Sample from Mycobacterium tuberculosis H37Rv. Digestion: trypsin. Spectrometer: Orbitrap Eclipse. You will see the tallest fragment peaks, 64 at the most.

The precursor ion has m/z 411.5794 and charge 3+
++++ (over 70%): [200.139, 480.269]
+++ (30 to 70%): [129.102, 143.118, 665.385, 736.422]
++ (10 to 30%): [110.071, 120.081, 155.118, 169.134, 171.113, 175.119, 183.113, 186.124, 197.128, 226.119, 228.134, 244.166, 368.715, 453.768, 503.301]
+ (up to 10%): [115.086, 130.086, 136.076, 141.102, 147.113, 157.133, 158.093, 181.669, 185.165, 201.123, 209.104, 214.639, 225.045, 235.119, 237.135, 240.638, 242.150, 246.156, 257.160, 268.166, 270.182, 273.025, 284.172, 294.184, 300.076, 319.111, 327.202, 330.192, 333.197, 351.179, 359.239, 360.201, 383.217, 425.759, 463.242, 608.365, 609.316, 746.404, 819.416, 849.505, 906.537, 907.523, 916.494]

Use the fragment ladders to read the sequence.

Taking the precursor at m/z 411.5794 with its charge of 3+, we get a neutral mass of 1231.716 Da.

Here is the y series, read from the C-terminus and starting from water plus a proton (19.018):
y1 175.119: +156.101 = R
y2 246.156: +71.037 = A
y3 383.217: +137.061 = H
y4 480.269: +97.052 = P
y5 608.365: +128.096 = K
y6 665.385: +57.020 = G
y7 736.422: +71.037 = A
y8 849.505: +113.083 = L/I
y9 906.537: +57.032 = G
From the end of the y ladder to the whole peptide (MH+): 326.19 = an unassigned stretch

b series, N-terminal residue first, counted from a proton (1.007):
b2 228.134: +227.127 = perhaps A + R, or L/I + N, or Q + V (order unknown)
b3 327.202: +99.068 = V

These steps get as far as <gap 227.127>VGLAGKPHAR, leaving the gaps open. Mass does not tell L from I, so L stands for either.

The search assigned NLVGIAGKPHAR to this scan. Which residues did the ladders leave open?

NL accounts for the 227.127 gap (calc. 227.127).
Its calculated mass is 1231.715 Da, and the precursor gives 1231.716.

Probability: 99%
Matched peaks:
mz,ion
175.12,y1
246.16,y2
383.22,y3
480.27,y4
240.64,y4++
608.37,y5
665.39,y6
333.20,y6++
736.42,y7
368.72,y7++
849.51,y8
906.54,y9
453.77,y9++
503.30,y10++
228.13,b2
327.20,b3
425.76,b9++
158.09,y1-NH3
463.24,y4-NH3
360.20,y7-NH3++
200.14,a2
143.12,GI-CO internal
171.11,GI internal
186.12,GK internal
209.10,HA internal
235.12,PH internal
242.15,GIA internal
257.16,AGK internal
270.18,LVG internal
110.07,imm. H